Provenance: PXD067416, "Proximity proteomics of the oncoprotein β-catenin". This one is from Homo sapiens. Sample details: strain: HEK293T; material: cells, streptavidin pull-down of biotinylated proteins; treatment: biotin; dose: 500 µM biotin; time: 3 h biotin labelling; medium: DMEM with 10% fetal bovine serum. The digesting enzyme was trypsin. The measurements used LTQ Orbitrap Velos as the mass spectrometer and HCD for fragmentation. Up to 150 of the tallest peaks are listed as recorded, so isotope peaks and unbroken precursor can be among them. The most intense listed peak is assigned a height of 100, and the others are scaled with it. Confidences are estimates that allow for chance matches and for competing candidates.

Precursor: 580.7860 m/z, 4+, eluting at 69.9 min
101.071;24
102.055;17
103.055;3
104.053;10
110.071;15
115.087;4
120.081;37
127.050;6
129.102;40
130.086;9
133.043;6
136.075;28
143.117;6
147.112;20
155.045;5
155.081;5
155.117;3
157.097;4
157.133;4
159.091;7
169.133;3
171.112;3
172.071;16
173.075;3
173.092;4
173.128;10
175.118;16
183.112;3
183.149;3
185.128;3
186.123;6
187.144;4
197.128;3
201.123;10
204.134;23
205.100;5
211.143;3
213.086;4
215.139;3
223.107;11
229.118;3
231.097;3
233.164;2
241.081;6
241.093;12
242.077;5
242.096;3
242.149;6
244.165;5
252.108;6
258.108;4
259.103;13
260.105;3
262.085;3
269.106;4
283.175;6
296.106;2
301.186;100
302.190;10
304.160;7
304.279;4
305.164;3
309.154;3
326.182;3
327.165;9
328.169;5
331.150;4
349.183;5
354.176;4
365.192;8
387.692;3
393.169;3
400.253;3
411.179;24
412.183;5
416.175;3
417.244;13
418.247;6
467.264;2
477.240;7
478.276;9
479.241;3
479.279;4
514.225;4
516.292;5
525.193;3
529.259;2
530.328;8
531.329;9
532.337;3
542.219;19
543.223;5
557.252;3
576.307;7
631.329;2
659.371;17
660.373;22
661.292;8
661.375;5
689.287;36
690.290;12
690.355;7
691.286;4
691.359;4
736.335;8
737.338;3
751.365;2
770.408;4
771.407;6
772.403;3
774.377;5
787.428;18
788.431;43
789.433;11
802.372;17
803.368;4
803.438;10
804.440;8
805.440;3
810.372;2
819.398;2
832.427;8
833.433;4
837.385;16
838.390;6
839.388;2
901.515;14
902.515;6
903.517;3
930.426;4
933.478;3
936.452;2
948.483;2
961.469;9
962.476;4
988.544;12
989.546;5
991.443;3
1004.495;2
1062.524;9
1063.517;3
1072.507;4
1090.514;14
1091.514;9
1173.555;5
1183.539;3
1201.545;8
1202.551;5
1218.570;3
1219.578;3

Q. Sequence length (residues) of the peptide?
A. Its length is 19 residues.

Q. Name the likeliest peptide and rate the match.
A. C(cam)LHMFLQEEAIDRNYVPGK
Match confidence: confident, 99%

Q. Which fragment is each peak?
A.
101.071: imm(Q)
102.055: imm(E)
104.053: imm(M)
110.071: imm(H)
120.081: imm(F)
129.102: y1-H2O
130.086: y1-NH3
133.043: a1
136.075: imm(Y)
147.112: y1
186.123: y2-H2O
204.134: y2
283.175: y3-H2O
301.186: y3
302.190: y3 iso1
393.169: b3-H2O
400.253: y4
411.179: b3
412.183: b3 iso1
416.175: int. HMF
514.225: a4
529.259: int. LHMF
542.219: b4
543.223: b4 iso1
631.329: y11(2+)
661.292: a5
689.287: b5
690.290: b5 iso1
751.365: y13-NH3(2+)
774.377: a6
802.372: b6
803.368: b6 iso1
930.426: b7
948.483: y8

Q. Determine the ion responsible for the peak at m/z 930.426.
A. m/z 930.426 corresponds to b7, i.e. the first 7 residues (CLHMFLQ), charge 1+.